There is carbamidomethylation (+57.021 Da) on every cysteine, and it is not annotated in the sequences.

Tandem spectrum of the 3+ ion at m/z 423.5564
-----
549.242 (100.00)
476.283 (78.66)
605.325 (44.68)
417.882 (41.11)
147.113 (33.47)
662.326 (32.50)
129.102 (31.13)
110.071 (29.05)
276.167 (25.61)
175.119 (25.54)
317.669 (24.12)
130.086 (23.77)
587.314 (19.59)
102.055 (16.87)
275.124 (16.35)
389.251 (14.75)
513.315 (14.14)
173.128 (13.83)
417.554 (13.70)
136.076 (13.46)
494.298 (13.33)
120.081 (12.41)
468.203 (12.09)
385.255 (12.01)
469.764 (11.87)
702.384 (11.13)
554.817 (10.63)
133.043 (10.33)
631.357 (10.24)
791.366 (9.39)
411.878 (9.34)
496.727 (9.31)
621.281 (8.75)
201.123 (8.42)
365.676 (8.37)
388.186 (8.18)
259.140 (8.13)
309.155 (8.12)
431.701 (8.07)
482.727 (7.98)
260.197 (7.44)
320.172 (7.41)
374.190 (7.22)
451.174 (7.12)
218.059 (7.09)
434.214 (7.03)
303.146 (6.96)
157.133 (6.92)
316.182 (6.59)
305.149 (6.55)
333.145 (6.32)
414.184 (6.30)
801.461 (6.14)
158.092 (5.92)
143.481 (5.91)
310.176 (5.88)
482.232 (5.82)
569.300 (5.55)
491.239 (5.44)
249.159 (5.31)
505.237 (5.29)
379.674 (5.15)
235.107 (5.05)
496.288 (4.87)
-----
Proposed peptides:
#1 CGLHVAHSFLK (confidence 0.99)
Chemical formula: C57H89N17O14S
Calculated monoisotopic mass: 1267.6496 Da
Error: -1.7 ppm
Intensity explained: 40%
Backbone bonds with an ion: 9 of 10
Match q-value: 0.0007
Residues whose order the peaks leave open: V5-A6
Annotation: 147.113 = y_1; 260.197 = y_2; 494.298 = y_4; 631.357 = y_5; 316.182 = y_5^2+; 801.461 = y_7; 469.764 = y_8^2+; 554.817 = y_10^2+; 218.059 = b_2; 468.203 = b_4; 388.186 = b_7^2+; 431.701 = b_8^2+; 505.237 = b_9^2+; 129.102 = y_1-H2O; 130.086 = y_1-NH3; 476.283 = y_4-H2O; 133.043 = a_1; 303.146 = a_3; 417.554 = prec-H2O^3+; 417.882 = prec-NH3^3+; 110.071 = Imm-H; 120.081 = Imm-F
Probable second peptide in the scan: YRNDLESLTR, 3+, precursor 422.89. Ions: 175.119 = y_1; 276.167 = y_2; 320.172 = b_2; 389.251 = y_3; 434.214 = b_3; 549.242 = b_4; 605.325 = y_5; 662.326 = b_5; 791.366 = b_6

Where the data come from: Enzymatic digestion was performed using trypsin. The peptides were measured on Orbitrap Ascend.